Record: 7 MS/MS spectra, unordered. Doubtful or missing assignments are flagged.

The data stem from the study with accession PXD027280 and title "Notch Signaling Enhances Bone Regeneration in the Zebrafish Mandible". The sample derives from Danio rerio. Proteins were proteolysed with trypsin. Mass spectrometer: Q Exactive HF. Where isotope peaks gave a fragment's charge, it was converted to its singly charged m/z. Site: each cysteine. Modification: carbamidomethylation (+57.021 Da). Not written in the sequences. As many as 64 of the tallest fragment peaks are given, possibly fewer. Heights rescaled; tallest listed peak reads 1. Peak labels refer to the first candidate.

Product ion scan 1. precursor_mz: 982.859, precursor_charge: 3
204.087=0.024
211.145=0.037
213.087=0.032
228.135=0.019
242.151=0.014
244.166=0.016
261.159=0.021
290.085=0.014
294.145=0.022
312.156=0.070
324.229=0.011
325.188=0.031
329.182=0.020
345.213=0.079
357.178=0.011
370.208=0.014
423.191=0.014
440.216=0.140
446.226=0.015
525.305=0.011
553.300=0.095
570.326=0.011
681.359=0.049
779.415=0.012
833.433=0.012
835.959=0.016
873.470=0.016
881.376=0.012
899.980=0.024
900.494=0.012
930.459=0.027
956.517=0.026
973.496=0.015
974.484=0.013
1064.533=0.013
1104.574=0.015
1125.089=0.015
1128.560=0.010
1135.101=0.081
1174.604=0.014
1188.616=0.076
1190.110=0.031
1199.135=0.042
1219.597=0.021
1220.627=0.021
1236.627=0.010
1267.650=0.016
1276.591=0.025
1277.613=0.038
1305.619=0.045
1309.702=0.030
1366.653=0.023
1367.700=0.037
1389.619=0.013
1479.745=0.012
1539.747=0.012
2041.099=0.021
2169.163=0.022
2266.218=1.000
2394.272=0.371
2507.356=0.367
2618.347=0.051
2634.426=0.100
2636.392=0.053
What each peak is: y10 = 1174.604; y13^2 +NLR = 779.415; y14^2 +L = 835.959; y15^2 +Q = 899.980; y17 +EI = 2041.099; y18 +Q = 2169.163; y19 +P = 2266.218; y20 +Q = 2394.272; y21 +I = 2507.356; b2 +DP = 213.087; b3 +V = 312.156; b4 +Q = 440.216; b5 +I = 553.300; b6 +Q = 681.359; y19-NH3^2 = 1125.089; y22-NH3^2 = 1309.702; b3-H2O = 294.145; b4-NH3 = 423.191; a5 = 525.305; int VQ = 228.135; int QI = 242.151; int PVQ = 325.188; int QIQ = 370.208
Best match: DPVQIQPQEIQLNLRPGMPQTFQLR
Est. probability: 0.99
Protein's organism: Danio rerio; Precursor neutral mass: 2945.555 Da

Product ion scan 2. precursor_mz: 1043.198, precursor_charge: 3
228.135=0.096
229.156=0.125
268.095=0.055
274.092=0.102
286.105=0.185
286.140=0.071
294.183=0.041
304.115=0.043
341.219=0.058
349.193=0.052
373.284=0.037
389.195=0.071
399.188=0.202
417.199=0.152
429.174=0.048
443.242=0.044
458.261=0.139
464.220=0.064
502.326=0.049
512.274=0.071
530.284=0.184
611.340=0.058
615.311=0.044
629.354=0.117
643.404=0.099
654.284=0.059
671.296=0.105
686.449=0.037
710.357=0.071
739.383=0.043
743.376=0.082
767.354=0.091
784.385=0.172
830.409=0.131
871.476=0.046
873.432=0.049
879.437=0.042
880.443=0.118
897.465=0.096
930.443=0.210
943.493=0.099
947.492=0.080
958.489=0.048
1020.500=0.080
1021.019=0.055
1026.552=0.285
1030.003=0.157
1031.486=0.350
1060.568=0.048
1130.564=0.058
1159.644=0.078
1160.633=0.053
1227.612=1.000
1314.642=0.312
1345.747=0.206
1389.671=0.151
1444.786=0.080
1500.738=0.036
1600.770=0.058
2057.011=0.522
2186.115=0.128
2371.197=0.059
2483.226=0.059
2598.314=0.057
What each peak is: y3 +MAK = 349.193; y4 +D = 464.220; y6 +FV = 710.357; y7 +Y = 873.432; y8 +G = 930.443; y9 +T = 1031.486; y10 +V = 1130.564; y11 +P = 1227.612; y12 +S = 1314.642; y15 +TGQ = 1600.770; y19 = 2057.011; y21 +WK = 2371.197; y23 +VQ = 2598.314; b3 +DTS = 304.115; b4 +I = 417.199; b5 +L = 530.284; b6 +V = 629.354; b8 +QW = 943.493; y19-NH3^2 = 1020.500; b3-H2O = 286.105; b4-H2O = 399.188; b5-H2O = 512.274; b6-H2O = 611.340; int VQ = 228.135; int PPV = 294.183; int LVQ = 341.219; int QWK = 443.242
Best match: DTSILVQWKPPVYTGQSPVTGYFVDMAK
Est. probability: 0.99
Protein's organism: Danio rerio; Precursor neutral mass: 3126.572 Da

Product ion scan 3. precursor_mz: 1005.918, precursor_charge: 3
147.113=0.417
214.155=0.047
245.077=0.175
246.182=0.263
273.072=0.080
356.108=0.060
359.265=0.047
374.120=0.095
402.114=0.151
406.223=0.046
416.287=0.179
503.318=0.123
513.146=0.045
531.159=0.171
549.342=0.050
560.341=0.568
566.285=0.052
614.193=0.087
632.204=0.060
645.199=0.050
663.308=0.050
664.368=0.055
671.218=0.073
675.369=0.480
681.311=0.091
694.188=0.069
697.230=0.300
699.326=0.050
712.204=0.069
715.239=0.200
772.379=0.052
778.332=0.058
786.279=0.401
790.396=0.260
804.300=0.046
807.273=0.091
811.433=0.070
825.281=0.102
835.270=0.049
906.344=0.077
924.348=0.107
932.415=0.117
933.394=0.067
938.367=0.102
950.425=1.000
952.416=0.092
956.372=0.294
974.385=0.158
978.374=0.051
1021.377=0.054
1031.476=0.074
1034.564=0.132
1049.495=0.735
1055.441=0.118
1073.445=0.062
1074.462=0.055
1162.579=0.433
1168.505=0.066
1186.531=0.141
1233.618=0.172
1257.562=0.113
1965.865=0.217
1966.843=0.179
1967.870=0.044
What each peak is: no ion series assigned
Best match: unidentified
Precursor neutral mass: 3014.732 Da

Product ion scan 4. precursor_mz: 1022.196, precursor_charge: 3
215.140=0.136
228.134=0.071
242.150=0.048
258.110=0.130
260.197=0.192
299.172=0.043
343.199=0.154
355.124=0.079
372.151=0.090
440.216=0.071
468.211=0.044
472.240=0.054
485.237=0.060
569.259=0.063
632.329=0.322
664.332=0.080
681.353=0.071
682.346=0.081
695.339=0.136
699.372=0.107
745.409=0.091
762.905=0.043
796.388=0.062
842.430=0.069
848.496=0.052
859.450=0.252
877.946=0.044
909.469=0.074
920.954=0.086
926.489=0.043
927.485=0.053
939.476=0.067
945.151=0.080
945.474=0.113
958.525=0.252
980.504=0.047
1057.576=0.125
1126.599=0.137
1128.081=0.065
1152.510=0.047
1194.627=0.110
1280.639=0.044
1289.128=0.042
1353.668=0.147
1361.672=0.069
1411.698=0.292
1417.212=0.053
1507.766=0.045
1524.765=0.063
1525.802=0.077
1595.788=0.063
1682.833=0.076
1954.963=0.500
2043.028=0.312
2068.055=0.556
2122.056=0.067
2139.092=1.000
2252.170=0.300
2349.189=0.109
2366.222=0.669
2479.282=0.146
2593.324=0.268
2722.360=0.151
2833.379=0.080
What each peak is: no ion series assigned
Best match: unassigned
Precursor neutral mass: 3063.566 Da

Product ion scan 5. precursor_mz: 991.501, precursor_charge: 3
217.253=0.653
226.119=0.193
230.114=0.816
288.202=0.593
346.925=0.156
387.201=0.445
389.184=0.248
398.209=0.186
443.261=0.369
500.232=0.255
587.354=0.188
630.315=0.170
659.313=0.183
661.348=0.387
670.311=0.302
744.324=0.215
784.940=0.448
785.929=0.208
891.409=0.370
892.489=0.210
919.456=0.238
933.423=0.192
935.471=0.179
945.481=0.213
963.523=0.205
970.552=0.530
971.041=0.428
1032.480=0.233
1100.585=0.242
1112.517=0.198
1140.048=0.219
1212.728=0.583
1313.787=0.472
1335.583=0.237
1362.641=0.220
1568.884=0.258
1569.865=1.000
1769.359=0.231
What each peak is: no ion series assigned
Best match: unknown
Precursor neutral mass: 2971.481 Da

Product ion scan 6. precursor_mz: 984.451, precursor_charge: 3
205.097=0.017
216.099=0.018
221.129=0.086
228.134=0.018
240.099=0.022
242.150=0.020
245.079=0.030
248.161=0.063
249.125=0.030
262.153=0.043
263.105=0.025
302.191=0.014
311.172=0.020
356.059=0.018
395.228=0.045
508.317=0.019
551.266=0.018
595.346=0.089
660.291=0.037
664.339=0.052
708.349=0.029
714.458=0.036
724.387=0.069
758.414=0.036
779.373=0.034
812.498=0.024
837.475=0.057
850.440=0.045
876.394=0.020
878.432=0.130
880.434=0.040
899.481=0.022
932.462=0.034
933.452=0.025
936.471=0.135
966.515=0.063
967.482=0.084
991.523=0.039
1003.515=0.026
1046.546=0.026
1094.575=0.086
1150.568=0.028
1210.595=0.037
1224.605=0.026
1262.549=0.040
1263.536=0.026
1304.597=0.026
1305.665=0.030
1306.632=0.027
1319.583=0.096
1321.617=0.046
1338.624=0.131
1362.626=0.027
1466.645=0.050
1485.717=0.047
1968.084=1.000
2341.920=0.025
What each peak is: y2 +TK = 248.161; y3 +F = 395.228; y4 +L = 508.317; y5 +S = 595.346; y6 +E = 724.387; y7 +L = 837.475; y8 +E = 966.515; y9 +Q = 1094.575; y11 +DE = 1338.624; y12 +F = 1485.717; b2 +TF = 249.125; b11 = 1262.549; b12 +G = 1319.583; b12^2 = 660.291; b13 +F = 1466.645; y11-NH3 = 1321.617; a2 = 221.129
Best match: TFFNLHDTNGDGFFDEQELESLFTK
Est. probability: 0.99
Protein's organism: Danio rerio; Precursor neutral mass: 2950.331 Da

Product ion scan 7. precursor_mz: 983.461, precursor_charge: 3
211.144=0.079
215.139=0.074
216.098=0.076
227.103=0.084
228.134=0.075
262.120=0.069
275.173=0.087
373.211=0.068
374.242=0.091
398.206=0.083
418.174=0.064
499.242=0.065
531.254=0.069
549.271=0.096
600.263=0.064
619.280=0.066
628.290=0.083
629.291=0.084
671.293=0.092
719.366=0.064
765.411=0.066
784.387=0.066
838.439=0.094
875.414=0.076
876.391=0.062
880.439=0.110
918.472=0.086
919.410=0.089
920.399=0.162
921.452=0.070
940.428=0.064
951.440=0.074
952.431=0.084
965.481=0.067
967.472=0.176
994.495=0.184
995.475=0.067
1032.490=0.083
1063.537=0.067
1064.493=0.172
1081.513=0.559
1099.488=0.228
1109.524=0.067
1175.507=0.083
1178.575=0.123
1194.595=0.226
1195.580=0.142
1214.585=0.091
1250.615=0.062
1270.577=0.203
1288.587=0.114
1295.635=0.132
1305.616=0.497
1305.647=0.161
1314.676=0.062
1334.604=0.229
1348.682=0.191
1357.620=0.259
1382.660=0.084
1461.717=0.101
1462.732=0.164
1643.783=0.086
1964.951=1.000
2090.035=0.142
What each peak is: y2 +QK = 275.173; y3 +V = 374.242; y6 +YEV = 765.411; y7 +D = 880.439; y8 +S = 967.472; y9 +N = 1081.513; y10 +L = 1194.595; y11 +T = 1295.635; y12 +S = 1382.660; y14 +FN = 1643.783; b5 = 549.271; b12 = 1305.616; y9-NH3 = 1064.493; b4-H2O = 418.174; b5-H2O = 531.254; b11-NH3 = 1175.507; b12-NH3 = 1288.587
Best match: ANYSLNTDDPTIFNSTLNSDYEVVQK
Est. probability: 0.90
Protein's organism: Danio rerio; Precursor neutral mass: 2947.361 Da